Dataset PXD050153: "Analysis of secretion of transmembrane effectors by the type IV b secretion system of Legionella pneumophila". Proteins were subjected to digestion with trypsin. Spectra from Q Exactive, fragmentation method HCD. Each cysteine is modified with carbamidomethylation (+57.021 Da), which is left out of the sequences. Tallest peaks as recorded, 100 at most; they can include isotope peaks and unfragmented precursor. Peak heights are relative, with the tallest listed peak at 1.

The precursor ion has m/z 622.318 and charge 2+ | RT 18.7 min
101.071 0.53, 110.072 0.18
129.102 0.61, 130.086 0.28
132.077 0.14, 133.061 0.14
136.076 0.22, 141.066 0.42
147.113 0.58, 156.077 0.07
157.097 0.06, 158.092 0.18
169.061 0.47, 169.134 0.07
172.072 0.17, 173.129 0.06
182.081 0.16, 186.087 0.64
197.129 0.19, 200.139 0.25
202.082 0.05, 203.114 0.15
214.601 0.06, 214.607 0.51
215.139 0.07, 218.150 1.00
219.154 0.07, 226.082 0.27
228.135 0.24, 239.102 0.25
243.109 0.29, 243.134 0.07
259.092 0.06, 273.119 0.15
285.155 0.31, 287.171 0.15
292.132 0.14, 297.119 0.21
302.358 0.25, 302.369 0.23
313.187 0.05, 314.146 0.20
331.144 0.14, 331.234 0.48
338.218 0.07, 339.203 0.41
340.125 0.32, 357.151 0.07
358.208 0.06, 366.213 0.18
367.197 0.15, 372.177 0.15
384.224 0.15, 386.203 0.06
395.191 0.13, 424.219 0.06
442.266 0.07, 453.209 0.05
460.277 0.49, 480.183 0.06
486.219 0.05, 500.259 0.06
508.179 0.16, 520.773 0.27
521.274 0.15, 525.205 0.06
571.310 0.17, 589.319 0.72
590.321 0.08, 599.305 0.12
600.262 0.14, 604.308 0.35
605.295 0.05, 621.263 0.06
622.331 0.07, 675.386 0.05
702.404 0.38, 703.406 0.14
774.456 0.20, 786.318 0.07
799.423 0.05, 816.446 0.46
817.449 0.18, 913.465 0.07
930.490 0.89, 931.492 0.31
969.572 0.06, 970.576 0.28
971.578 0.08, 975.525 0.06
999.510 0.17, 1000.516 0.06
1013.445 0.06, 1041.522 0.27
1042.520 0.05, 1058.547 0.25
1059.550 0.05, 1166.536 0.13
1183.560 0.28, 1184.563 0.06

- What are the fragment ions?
  101.07	immonium Q
129.10	y_1-H2O
130.09	y_1-NH3
147.11	y_1
158.09	a_2
169.06	b_2-NH3
186.09	b_2
200.14	y_2-H2O
215.14	int LE-CO
218.15	y_2
219.15	y_2 isotope
228.14	int NL
243.11	int NQ
243.13	int LE
259.09	int EE
297.12	b_3-NH3
314.15	b_3
331.23	y_3
357.15	int NQN
372.18	int LEE
442.27	y_4-H2O
460.28	y_4
486.22	int NLEE
520.77	y_9-H2O++
521.27	y_9-H2O++ isotope
525.21	b_5-NH3
571.31	y_5-H2O
589.32	y_5
590.32	y_5 isotope
702.40	y_6
703.41	y_6 isotope
799.42	y_7-NH3
816.45	y_7
817.45	y_7 isotope
913.47	y_8-NH3
930.49	y_8
931.49	y_8 isotope
1041.52	y_9-NH3
1042.52	y_9-NH3 isotope
1058.55	y_9
1059.55	y_9 isotope

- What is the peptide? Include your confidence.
  ANQNNLEEIAK
Estimated probability: 99%